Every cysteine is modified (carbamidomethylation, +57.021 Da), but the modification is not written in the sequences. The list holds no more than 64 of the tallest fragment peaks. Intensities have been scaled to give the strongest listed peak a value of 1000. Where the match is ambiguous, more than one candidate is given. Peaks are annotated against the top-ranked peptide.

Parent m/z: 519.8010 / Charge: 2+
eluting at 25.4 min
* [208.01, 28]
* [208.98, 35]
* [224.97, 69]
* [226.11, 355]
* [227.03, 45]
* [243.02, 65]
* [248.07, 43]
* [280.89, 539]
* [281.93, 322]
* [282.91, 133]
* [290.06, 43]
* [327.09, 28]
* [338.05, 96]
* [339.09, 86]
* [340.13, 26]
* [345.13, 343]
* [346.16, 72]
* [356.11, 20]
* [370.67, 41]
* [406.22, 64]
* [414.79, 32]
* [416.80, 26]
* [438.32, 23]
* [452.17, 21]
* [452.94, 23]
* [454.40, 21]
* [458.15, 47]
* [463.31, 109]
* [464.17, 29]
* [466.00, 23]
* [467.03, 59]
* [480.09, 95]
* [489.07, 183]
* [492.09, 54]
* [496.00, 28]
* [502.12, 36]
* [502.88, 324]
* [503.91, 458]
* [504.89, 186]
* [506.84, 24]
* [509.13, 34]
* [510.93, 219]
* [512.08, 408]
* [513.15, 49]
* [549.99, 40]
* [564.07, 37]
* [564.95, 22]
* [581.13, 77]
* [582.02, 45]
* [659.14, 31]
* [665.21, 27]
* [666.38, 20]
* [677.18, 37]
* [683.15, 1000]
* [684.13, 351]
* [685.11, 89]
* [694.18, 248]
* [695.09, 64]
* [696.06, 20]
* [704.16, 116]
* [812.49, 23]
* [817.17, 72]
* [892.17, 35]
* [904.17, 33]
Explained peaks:
248.07 y2
345.13 y3
458.15 y4
683.15 y6
463.31 y8²⁺
356.11 b3
581.13 b5
694.18 b6
327.09 y3-H2O
665.21 y6-H2O
338.05 b3-H2O
564.07 b5-NH3
677.18 b6-NH3
510.93 parent-H2O²⁺
684.13 y6+i
695.09 b6+i
Possible peptides: {"(ac)-ANKPQIPTK": "very strong"}
Mods: acetylation on the N-terminus
Formula: C46H79N13O14
Calculated monoisotopic mass: 1037.5869 Da
Intensity explained: 37%
Cleavages seen: 5 of 8

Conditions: Digestion: trypsin. Peptides were fragmented with CID. Expect fragment mass errors of up to 0.5 m/z.